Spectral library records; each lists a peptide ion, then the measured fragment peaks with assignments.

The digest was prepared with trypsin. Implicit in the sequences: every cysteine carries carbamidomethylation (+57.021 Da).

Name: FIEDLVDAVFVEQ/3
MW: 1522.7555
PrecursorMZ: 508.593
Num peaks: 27
120.081 100 F immonium
130.050 61 y1-17
136.076 13
142.996 6
147.077 51 y1
165.221 6
167.796 7
201.124 10 internal DL-28
219.149 31 internal VF-28
229.119 8 internal DL
233.165 53 a2
241.082 38
247.144 34 internal VF
258.109 58 y2-18
261.160 13 b2
276.120 23 y2
286.139 25 internal VDA
358.161 23 y3-17
368.941 7
375.189 9 y3
376.188 13 internal FVE
505.230 38 b4
590.318 12
832.406 9 b7
903.447 7 b8
1209.766 7
1416.828 7
Match probability: 98%

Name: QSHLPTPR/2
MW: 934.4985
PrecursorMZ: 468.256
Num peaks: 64
84.089 6
129.103 7
147.115 5
170.091 6
173.128 8
209.090 7
221.123 7
223.159 9
224.135 6
246.177 13
251.157 18
255.142 8 y2-17
258.140 6
272.169 9 y2
275.142 5
308.140 12
317.142 11
318.117 9
335.152 11 b3-18
336.129 31 b3-17
353.157 9 b3
400.232 7
403.221 10
421.225 15
426.248 16
432.164 7
448.235 7 b4-18
449.214 11 b4-17
450.737 7
452.269 17 y4-18
459.246 15 prec-18^2
459.272 20
459.734 14 prec-17^2
466.232 9 b4
470.270 100 y4
470.298 11
485.691 4
497.289 8
504.279 7
583.357 30 y5
592.264 5
609.245 7
626.263 5
644.296 5
651.343 20
653.354 4
690.252 6
691.265 8
703.409 4
709.282 4
715.357 3
720.413 11 y6
720.421 16
721.403 5
721.463 3
732.354 3
761.309 4
807.456 8 y7
836.201 3
876.490 11
918.506 33
935.433 43
935.513 52
1616.760 4
Match probability: 99%

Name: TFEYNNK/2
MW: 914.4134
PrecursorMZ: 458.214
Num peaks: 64
101.071 10
102.055 2 E immonium
104.052 5
106.032 15
110.071 14
120.081 40 F immonium
129.102 45 y1-18
130.086 11 y1-17
136.076 71 Y immonium
139.924 2
141.066 9
141.102 2
147.113 17 y1
167.055 4
177.102 3
186.087 9
200.138 3
201.071 2
203.120 18
209.091 3
221.128 100 a2
225.043 9
226.119 8
239.095 18
244.128 9 y2-17
249.122 10 b2
261.155 23 y2
267.116 12
269.122 4
270.108 16
277.118 2 internal FE
295.103 2
299.063 13
307.140 2
323.133 4
332.193 7
358.174 2 y3-17
375.198 4 y3
385.191 3
389.145 3
412.118 4
429.210 4
433.137 3
440.114 12
446.235 16
463.731 4
478.155 4
495.181 17
513.196 2
535.254 2
538.265 16 y4
625.215 3
632.266 2
642.252 9
649.291 6 y5-18
657.266 7
667.301 37 y5
686.353 11
727.742 2
785.417 7
814.383 2 y6
865.940 2
955.536 2
1185.737 2
Match probability: 99%